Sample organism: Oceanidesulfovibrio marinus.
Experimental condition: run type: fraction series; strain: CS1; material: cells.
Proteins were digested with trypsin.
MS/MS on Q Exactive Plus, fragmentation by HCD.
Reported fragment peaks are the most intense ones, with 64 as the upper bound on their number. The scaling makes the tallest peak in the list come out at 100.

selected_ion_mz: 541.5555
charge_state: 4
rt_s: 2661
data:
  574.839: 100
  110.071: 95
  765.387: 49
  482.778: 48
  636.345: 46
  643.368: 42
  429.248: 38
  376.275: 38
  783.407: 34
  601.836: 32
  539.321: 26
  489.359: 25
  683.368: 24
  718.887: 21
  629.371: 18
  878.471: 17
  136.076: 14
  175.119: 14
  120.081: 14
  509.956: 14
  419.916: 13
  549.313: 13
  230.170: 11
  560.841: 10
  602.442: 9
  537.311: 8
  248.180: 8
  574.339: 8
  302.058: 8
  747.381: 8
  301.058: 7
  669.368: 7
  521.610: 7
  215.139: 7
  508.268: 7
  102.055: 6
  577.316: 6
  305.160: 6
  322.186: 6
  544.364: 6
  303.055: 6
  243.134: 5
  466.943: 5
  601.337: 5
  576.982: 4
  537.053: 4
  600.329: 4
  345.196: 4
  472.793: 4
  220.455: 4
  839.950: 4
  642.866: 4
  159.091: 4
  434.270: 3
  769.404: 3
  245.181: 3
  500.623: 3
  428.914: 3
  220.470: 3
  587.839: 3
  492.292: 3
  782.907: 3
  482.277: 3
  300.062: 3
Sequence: [+229.1629]-DK[+229.1629]FN[+0.9840]LAHIESGGIFR [very likely, 95%]
Modified residues: a TMT 6/10/11-plex tag on the N-terminus, a TMT 6/10/11-plex tag on K2 and deamidation on N4 | Molecular formula: C93[13C]8H157N23[15N]2O27 | Error: +1.8 ppm | Intensity explained: 62% | Backbone bonds with an ion: 12 of 14 | Protein: Adenylate kinase (adk, A0A6P1ZIH6) | Location: 22-36 | Observed mass: 2162.193 Da
Annotated peaks: 574.839: b6^2; 110.071: imm(H); 765.387: y7; 482.778: b4^2; 636.345: y6; 643.368: b7^2; 429.248: b7^3; 539.321: b5^2; 878.471: y8; 175.119: y1; 120.081: imm(F); 509.956: b9^3; 549.313: y5; 230.170: whole tag; 747.381: y7-H2O; 215.139: IE-CO internal; 508.268: y9^2; 102.055: imm(E); 577.316: b12^3 M+1; 305.160: y2-NH3; 322.186: y2; 243.134: IE internal; 466.943: b8^3; 576.982: b12^3; 537.053: prec-H2O^4; 600.329: y11^2; 345.196: b1; 492.292: y4